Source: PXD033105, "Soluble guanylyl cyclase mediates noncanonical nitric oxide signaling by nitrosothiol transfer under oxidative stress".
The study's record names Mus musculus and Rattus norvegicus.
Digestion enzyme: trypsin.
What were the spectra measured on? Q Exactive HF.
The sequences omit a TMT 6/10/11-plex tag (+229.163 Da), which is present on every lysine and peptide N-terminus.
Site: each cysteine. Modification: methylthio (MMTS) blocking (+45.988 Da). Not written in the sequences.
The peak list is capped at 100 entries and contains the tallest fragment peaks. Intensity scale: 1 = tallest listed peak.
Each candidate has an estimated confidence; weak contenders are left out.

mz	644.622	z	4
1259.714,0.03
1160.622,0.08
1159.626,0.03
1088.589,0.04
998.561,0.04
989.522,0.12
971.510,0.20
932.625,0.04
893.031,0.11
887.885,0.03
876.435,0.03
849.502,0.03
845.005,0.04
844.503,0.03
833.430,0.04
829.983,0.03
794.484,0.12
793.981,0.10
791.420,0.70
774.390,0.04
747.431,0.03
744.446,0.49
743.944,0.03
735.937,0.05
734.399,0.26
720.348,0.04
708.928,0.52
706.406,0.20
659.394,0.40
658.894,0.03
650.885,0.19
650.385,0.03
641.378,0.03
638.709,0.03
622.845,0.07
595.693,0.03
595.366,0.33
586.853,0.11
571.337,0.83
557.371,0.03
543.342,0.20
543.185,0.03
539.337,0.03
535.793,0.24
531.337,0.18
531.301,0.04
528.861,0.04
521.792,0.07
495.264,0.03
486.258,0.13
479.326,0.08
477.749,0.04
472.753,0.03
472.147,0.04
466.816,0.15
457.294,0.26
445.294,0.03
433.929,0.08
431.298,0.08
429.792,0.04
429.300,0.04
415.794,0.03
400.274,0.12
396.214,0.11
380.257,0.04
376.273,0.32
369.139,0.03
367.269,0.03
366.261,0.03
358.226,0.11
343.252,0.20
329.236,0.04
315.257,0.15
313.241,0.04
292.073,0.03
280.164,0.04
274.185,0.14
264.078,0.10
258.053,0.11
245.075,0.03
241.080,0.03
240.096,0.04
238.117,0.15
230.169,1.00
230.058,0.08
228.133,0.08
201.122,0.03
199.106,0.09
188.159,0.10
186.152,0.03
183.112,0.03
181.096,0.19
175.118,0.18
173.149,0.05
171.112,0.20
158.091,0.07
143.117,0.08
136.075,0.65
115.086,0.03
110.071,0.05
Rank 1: LGGNYGPTVAVQQEAQKK
Match probability: 99%
Other candidates: n/a
PTMs: only the fixed ones
Formula: C106[13C]12H194N27[15N]3O33
Calculated monoisotopic mass: 2574.4738 Da
Matched intensity: 74%
Bond coverage: 17 of 17
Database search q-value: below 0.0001
Residues the ladder does not order: none
Peaks accounted for: 376.273 -> y1+; 367.269 -> y2++; 431.298 -> y3++; 932.625 -> y4+; 466.816 -> y4++; 531.337 -> y5++; 595.366 -> y6++; 659.394 -> y7++; 708.928 -> y8++; 744.446 -> y9++; 793.981 -> y10++; 844.503 -> y11++; 893.031 -> y12++; 595.693 -> y12+++; 343.252 -> b1+; 400.274 -> b2+; 457.294 -> b3+; 571.337 -> b4+; 734.399 -> b5+; 791.420 -> b6+; 989.522 -> b8+; 1088.589 -> b9+; 1159.626 -> b10+; 586.853 -> y6-NH3++; 650.385 -> y7-H2O++; 650.885 -> y7-NH3++; 735.937 -> y9-NH3++; 774.390 -> b6-NH3+; 971.510 -> b8-H2O+; 315.257 -> a1+; 429.300 -> a3+; 543.342 -> a4+; 706.406 -> a5+; 143.117 -> internal-VA-CO; 171.112 -> internal-VA; 181.096 -> internal-PT-H2O; 183.112 -> internal-TV-H2O; 199.106 -> internal-PT; 201.122 -> internal-TV; 228.133 -> internal-VQ; 136.075 -> imm. Y; 230.169 -> whole tag; 794.484 -> y10++ M+1; 845.005 -> y11++ M+1